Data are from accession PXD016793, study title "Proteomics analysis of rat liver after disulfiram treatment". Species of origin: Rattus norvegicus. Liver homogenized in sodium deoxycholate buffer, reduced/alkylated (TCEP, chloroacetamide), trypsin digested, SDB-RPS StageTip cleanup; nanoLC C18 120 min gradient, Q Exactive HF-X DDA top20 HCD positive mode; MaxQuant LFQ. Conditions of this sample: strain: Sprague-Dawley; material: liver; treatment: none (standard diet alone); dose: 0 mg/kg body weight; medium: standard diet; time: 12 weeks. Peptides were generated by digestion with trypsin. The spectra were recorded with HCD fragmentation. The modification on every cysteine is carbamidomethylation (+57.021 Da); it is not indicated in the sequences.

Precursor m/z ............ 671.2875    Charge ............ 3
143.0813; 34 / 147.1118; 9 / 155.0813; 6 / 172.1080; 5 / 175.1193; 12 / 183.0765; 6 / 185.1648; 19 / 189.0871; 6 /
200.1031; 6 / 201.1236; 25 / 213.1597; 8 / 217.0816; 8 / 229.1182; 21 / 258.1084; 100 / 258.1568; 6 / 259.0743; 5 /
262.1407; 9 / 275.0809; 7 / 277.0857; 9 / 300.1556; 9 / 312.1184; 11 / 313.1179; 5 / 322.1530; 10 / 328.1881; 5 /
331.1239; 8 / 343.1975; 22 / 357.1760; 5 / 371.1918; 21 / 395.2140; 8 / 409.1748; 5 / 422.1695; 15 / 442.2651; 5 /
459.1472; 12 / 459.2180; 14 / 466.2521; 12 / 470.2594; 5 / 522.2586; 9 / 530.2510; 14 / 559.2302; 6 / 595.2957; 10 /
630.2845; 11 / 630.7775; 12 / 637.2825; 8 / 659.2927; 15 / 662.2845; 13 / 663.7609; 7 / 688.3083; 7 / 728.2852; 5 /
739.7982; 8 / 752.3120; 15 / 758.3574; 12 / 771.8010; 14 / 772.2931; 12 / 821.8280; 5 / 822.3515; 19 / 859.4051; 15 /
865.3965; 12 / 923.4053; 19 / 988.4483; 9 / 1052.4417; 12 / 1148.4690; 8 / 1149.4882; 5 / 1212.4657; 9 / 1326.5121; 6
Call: AADLVSENCETYEAHM[Oxidation]R (prob. 99%)
Modified residues: oxidation on M16
Molecular formula: C81H126N24O32S2
Precursor error: -0.2 ppm
Explained intensity: 70%
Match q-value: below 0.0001
From protein: Selenocysteine lyase (Scly, Q68FT9)
Location: 296-312
Organism: Rattus norvegicus
Order not shown by the fragments: none
Interpreted peaks: 143.08 [b2+]; 175.12 [y1+]; 185.16 [int. LV-CO]; 189.09 [int. SE-CO]; 201.12 [int. DL-CO]; 213.16 [int. LV]; 217.08 [int. SE]; 229.12 [int. DL]; 258.11 [b3+]; 258.16 [y2-CH4SO+]; 275.08 [int. NC]; 300.16 [int. ADL]; 322.15 [y2+]; 328.19 [int. DLV]; 331.12 [int. SEN]; 343.20 [a4+]; 371.19 [b4+]; 395.21 [y3-CH4SO+]; 442.27 [a5+]; 459.22 [y3+]; 466.25 [y4-CH4SO+]; 470.26 [b5+]; 530.25 [y4+]; 595.30 [y5-CH4SO+]; 659.29 [y5+]; 663.76 [y10++]; 728.29 [y11++]; 739.80 [y12-CH4SO++]; 758.36 [y6-CH4SO+]; 771.80 [y12++]; 822.35 [y6+]; 859.41 [y7-CH4SO+]; 923.41 [y7+]; 988.45 [y8-CH4SO+]; 1052.44 [y8+]; 1212.47 [y9+]; 1326.51 [y10+]
Likely also present: QAEM[Oxidation]LDDLM[Oxidation]DK, 2+, precursor 670.79. Ions: 147.11 [y1+]; 200.10 [b2+]; 262.14 [y2+]; 409.17 [y3+]; 522.26 [y4+]; 637.28 [y5+]; 752.31 [y6+]; 865.40 [y7+]